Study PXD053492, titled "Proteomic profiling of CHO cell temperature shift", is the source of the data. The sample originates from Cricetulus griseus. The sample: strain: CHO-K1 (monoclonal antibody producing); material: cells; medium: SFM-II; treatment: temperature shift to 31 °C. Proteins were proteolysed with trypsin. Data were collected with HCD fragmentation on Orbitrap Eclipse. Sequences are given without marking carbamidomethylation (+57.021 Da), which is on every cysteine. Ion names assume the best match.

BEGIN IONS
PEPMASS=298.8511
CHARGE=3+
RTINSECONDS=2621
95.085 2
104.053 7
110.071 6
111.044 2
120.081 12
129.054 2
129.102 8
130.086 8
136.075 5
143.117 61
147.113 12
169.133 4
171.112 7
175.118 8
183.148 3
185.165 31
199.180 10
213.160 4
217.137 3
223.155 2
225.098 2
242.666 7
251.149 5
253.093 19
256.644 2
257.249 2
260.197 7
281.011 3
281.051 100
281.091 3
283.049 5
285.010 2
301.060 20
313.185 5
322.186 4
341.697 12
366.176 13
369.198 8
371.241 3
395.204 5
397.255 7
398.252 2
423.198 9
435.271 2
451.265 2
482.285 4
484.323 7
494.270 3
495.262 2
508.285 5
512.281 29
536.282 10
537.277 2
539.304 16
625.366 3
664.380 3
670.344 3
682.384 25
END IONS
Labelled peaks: imm H (110.071); y1-H2O (129.102); y1-NH3 (130.086); y1 (147.113); a2 (185.165); b2 (213.160); y4^2 (256.644); y2 (260.197); y5^2 (313.185); y6^2 (341.697); int(IDH) (366.176); y3 (397.255); int(GIDH) (423.198); y4-H2O (494.270); y4 (512.281); y5 (625.366); y6-H2O (664.380); y6 (682.384)
Leading candidate: VIGIDHIK
Assignment confidence: 99%
Modified residues: none
Calculated monoisotopic mass: 893.5335 Da
Error: -2.2 ppm
Bond coverage: 6 of 7
Precursor neutral mass: 893.531 Da
Order taken from the database: V1-I2
Looks chimeric with: LIMGIGHR (3+, m/z 299.51): y1 (175.118); y3 (369.198); y4 (482.285); y5 (539.304); y6 (670.344)